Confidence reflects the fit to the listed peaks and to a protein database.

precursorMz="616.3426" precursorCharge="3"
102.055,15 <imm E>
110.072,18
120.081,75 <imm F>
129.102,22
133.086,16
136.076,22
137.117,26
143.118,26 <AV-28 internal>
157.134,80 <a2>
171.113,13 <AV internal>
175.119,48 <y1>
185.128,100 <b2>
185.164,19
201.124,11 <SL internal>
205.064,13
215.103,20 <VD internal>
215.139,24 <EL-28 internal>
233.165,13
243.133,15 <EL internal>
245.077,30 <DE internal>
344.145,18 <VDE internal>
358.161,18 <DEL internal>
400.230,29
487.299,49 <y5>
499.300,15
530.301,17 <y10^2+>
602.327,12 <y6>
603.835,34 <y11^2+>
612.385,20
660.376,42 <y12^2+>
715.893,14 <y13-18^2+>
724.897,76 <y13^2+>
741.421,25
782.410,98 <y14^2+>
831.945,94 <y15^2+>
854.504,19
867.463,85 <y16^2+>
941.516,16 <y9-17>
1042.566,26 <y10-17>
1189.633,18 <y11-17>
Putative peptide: IAVDELFTSLRDIAGAR
Confidence in the match: 0.99
Precursor mass error: +6.0 ppm
Bond coverage: 10 of 16
Source protein: Sec1 family domain-containing protein 2 (SCFD2, Q8WU76)
Taxon: Homo sapiens
Observed mass: 1846.006 Da

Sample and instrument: The sample under study is from Homo sapiens. Experimental condition: material: breast tumour tissue (FFPE) spiked with super-SILAC mix. The sample was digested using trypsin. Spectra were acquired by HCD fragmentation.